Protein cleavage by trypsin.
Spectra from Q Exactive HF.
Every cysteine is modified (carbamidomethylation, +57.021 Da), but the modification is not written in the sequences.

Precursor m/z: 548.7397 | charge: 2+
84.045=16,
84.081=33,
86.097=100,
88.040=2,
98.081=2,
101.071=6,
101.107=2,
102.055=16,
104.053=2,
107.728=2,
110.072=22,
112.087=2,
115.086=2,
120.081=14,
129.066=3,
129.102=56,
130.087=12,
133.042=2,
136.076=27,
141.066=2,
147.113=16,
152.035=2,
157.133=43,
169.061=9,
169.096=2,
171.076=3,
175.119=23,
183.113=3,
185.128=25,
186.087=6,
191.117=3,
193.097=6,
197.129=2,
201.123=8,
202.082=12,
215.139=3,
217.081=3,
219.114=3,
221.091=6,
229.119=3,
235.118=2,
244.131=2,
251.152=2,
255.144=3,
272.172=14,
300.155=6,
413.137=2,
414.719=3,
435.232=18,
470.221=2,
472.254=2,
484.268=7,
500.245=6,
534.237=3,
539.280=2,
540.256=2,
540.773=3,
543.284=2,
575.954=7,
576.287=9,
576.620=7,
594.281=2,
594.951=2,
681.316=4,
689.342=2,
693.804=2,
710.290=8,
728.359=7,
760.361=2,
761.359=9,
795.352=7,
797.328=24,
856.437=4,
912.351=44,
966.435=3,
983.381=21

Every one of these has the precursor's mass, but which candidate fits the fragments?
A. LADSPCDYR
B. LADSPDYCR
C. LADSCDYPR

The peptide is LADSCDYPR (C). How many b and y ions match? 7 for A, 7 for B and 9 for C.

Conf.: confident, 99%
Assignments: y1 = 175.119, y2 = 272.172, y3 = 435.232, y5 = 710.290, y6 = 797.328, y7 = 912.351, y8 = 983.381, b2 = 185.128, b3 = 300.155, y2-NH3 = 255.144, a2 = 157.133, imm. L/I = 86.097, imm. D = 88.040, imm. R-NH3 = 112.087, imm. C(cam) = 133.042, imm. Y = 136.076